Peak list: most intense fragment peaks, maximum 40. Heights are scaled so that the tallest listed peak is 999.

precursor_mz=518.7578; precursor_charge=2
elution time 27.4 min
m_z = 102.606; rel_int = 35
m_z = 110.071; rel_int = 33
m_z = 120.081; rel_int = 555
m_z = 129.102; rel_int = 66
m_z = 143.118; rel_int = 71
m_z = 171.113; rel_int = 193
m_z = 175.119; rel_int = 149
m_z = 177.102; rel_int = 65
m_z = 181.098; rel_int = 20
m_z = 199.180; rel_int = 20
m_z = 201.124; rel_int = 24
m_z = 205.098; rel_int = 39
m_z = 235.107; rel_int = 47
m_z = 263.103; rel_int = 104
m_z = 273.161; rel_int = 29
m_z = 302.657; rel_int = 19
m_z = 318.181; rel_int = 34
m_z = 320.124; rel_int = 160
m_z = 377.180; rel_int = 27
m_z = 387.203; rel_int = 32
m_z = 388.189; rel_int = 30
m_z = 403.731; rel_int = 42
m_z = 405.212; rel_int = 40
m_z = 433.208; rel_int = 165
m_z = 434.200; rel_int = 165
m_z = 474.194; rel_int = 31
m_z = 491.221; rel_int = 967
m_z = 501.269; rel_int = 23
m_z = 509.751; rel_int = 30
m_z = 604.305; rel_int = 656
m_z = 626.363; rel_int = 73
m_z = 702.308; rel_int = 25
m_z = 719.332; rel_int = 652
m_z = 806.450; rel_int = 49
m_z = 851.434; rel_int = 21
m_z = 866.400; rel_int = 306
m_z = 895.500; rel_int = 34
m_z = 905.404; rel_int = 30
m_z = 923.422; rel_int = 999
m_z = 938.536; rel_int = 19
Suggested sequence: IGFDLGGSDR
Certainty: confident
Not ruled out: none in contention
PTMs: none | Chemical formula: C44H69N13O16 | Monoisotopic mass: 1035.4985 Da | Mass error: +2.4 ppm | Cleavages seen: 8 of 9 | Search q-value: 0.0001 | Species: Akkermansia muciniphila | Observed mass: 1035.501 Da | Stretches of unproven order: S8-D9
Assignments: 923.422 is y9, 491.221 is y5, 604.305 is y6, 719.332 is y7, 120.081 is imm. F, 866.400 is y8, 171.113 is b2, 434.200 is y4, 433.208 is b4, 320.124 is int. GFD, 175.119 is y1, 263.103 is int. FD, 143.118 is a2, 177.102 is int. GF-CO, 235.107 is int. FD-CO, 405.212 is a4, 205.098 is int. GF, 318.181 is b3, 474.194 is y5-NH3, 905.404 is y9-H2O, 509.751 is precursor-H2O^2, 377.180 is y3, 702.308 is y7-NH3, 302.657 is y6^2

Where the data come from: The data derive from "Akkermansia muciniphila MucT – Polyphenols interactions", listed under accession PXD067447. Sample from Akkermansia muciniphila ATCC BAA-835. The sample: strain: MucT (ATCC BAA-835); material: cells; medium: basal medium; treatment: vehicle control; time: 21 h. The proteins underwent trypsin digestion. Fragment spectra were generated by HCD and measured on Orbitrap Exploris 480.